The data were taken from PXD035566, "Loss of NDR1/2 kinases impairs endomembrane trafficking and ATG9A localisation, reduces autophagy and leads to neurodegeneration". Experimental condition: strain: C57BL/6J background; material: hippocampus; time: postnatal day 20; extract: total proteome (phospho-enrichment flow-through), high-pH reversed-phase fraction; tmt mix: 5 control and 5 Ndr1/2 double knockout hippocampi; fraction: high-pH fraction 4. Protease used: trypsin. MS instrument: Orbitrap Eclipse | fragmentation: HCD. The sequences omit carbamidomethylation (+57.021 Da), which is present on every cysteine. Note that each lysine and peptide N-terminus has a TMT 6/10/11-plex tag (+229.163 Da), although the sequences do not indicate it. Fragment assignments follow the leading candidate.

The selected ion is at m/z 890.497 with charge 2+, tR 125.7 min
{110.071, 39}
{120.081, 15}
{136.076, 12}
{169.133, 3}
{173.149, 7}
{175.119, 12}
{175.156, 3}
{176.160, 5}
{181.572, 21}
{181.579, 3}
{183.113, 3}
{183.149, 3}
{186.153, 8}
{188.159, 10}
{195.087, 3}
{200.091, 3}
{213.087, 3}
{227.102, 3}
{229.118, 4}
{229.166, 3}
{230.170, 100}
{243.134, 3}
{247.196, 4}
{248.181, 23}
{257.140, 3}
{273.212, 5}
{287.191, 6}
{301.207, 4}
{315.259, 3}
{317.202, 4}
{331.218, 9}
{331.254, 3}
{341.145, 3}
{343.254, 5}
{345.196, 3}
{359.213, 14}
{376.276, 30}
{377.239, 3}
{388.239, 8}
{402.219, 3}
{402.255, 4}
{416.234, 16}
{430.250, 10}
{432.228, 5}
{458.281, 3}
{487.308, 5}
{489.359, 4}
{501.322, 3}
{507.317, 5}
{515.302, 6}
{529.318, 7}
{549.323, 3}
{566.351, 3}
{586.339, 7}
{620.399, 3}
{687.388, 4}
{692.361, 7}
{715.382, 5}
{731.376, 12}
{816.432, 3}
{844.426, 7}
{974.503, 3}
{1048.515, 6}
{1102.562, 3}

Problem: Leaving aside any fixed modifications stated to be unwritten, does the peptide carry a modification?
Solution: Yes, it bears oxidation to kynurenine on W10.

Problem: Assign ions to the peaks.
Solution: 230.170 is whole tag; 331.218 is a1; 359.213 is b1; 376.276 is y1; 402.255 is a2; 430.250 is b2; 501.322 is a3; 529.318 is b3; 549.323 is y2-NH3; 566.351 is y2; 731.376 is b5

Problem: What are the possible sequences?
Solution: EAVSDLEQLW(kyn)K
Assignment confidence: probable, 90%